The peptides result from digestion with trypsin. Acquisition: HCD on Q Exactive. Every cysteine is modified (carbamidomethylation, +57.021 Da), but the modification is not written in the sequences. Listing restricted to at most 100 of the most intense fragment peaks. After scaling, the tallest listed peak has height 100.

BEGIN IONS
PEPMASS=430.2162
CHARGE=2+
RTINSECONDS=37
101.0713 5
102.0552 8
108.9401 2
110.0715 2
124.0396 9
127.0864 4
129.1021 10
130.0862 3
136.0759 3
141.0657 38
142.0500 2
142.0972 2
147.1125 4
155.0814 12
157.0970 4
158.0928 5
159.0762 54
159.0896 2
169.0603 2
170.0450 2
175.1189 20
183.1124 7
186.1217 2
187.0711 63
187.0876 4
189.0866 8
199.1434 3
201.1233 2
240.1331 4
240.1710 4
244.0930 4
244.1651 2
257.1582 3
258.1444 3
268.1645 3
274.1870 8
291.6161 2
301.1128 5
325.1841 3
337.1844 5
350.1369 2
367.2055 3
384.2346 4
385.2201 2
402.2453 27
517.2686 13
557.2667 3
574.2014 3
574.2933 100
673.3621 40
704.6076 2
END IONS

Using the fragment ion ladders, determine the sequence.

Neutral mass 858.418 Da (precursor m/z 430.2162, 2+).

Here is the y series, read from the C-terminus and starting from water plus a proton (19.018):
y1 175.1189: +156.1011 = R
y2 274.1870: +99.0681 = V
y3 402.2453: +128.0583 = Q
y4 517.2686: +115.0233 = D
y5 574.2933: +57.0247 = G
y6 673.3621: +99.0688 = V
From the end of the y ladder to the whole peptide (MH+): 186.06 = a gap that fits W, or A + D, or E + G (order open)

So far the sequence reads [186.06]VGDQVR, with masses in place of the unread parts.

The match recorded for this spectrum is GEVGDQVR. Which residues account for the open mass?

186.06: GE, 186.064 by calculation
Total: 858.420 Da calculated, 858.418 Da from the precursor.

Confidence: 0.99
Interpreted peaks:
101.0713,imm Q
102.0552,imm E
129.1021,internal VG-CO
157.0970,internal VG
158.0928,y1-NH3
159.0762,a2
169.0603,b2-H2O
175.1189,y1
187.0711,b2
244.0930,internal DQ
257.1582,y2-NH3
258.1444,a3
274.1870,y2
301.1128,internal GDQ
337.1844,y6^2
384.2346,y3-H2O
385.2201,y3-NH3
402.2453,y3
517.2686,y4
557.2667,y5-NH3
574.2933,y5
673.3621,y6